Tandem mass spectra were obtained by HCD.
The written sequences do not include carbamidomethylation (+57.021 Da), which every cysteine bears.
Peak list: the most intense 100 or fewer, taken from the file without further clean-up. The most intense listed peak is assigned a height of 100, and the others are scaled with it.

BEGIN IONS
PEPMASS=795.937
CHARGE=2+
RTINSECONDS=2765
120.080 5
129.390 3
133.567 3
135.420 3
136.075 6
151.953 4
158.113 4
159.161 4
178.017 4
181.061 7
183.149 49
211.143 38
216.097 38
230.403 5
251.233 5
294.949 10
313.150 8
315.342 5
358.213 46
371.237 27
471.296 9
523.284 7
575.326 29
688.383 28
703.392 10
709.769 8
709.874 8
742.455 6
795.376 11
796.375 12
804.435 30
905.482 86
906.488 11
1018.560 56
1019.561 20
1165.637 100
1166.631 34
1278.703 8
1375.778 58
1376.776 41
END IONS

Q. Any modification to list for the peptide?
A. Nope.

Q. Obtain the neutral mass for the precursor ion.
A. 1589.859 Da, calculated as (m/z − 1.00728) × 2.

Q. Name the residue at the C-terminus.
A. Arginine, R.

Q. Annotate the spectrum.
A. y10 at 1165.637 | y8 at 905.482 | y12 at 1375.778 | y9 at 1018.560 | internal PI-CO at 183.149 | internal PIF at 358.213 | y12 13C at 1376.776 | internal PI at 211.143 | b2 at 216.097 | y10 13C at 1166.631 | y7 at 804.435 | y5 at 575.326 | y12^2 at 688.383 | y3 at 371.237 | y9 13C at 1019.561 | y8 13C at 906.488 | y6 at 703.392 | internal PIFI at 471.296 | y11 at 1278.703 | b3 at 313.150 | imm(F) at 120.080

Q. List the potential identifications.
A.
* SQPIFITTQGFPVR | 99%

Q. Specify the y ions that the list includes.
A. y3, y5, y6, y7, y8, y9, y10, y11 and y12.

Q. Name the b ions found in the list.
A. b2 and b3.

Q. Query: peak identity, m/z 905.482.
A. The ion y8 gives the peak at m/z 905.482; it corresponds to the last 8 residues (TTQGFPVR), charge 1+.